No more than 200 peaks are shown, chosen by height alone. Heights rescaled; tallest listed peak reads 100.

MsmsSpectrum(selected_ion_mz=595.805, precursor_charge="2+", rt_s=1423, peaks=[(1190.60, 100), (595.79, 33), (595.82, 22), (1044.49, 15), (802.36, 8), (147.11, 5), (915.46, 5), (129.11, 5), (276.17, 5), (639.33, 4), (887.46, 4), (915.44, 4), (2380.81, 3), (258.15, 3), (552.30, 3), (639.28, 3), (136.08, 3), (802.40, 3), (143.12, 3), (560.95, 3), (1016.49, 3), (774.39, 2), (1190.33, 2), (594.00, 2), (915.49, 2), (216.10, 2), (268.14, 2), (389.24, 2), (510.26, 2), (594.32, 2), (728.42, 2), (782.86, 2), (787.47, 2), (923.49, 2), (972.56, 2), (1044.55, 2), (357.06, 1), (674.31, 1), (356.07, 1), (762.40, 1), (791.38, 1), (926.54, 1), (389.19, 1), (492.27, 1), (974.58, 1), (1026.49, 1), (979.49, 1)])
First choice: [Gln->pyro-Glu]-QRIEEYLEK (confidence 99%)
Elemental formula: C53H83N13O18 | Calculated mass: 1189.5979 Da | Explained intensity: 60% | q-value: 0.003 | Protein's organism: Opisthorchis viverrini | Observed mass: 1189.595 Da
Labelled peaks:
| m/z | ion |
|---|---|
| 1190.60 | parent |
| 1044.49 | b8 |
| 802.36 | b6 |
| 147.11 | y1 |
| 915.46 | b7 |
| 639.33 | b5 |
| 887.46 | a7 |
| 258.15 | y2-H2O |
| 552.30 | y4 |
| 136.08 | Y immonium |
| 1016.49 | a8 |
| 774.39 | a6 |
| 268.14 | b2 |
| 389.24 | y3 |
| 510.26 | b4 |
| 923.49 | y7 |
| 492.27 | b4-H2O |
| 1026.49 | b8-H2O |

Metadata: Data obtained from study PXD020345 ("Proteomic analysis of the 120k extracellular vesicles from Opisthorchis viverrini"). Species of origin: Opisthorchis viverrini. Conditions of this sample: material: 120k extracellular vesicles from adult worm excretory/secretory products; medium: RPMI 1640 with 1% glucose; extract: intravesicular cargo proteins (sonication release); fraction: gel slice 5. The protein sample was treated with trypsin for digestion. Run on TripleTOF 6600.